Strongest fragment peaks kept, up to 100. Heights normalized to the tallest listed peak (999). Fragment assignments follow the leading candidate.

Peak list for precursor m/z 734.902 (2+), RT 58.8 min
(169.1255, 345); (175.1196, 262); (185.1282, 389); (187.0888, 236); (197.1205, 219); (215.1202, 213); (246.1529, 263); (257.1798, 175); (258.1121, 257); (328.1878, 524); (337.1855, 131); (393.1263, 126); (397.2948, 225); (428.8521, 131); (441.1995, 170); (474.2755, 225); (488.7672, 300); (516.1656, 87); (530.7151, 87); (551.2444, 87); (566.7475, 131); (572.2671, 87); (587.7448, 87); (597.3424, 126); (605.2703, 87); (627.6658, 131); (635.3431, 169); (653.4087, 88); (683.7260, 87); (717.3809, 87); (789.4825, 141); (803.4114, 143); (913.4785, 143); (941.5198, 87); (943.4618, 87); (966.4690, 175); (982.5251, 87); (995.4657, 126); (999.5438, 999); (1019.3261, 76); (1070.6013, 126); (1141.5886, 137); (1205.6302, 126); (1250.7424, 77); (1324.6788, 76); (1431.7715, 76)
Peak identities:
- 175.12: y1
- 246.15: y2
- 474.28: y4
- 803.41: y7
- 999.54: y9
- 1070.60: y10
- 328.19: b3
- 982.53: y9-NH3
- 1205.63: b12-H2O
Best match: LVDAAPVSIEVEAR
Assignment confidence: high, 99%
Modifications: none
Elemental formula: C64H109N17O22
Matched intensity: 34%
Cleavages seen: 7 of 13
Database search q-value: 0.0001

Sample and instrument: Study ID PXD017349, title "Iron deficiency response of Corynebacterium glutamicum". The sample material stems from Corynebacterium glutamicum ATCC 13032. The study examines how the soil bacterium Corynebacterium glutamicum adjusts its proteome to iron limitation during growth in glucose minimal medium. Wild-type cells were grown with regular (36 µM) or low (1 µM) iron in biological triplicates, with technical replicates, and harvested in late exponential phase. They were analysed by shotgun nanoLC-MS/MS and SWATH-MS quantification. Recorded for this sample: strain: ATCC 13032; genotype: wild type; material: cells; medium: glucose minimal medium; time: late exponential phase; treatment: regular iron; dose: 36 µM iron. Peptides were produced with trypsin as the protease. Note that the instrument was TripleTOF 6600.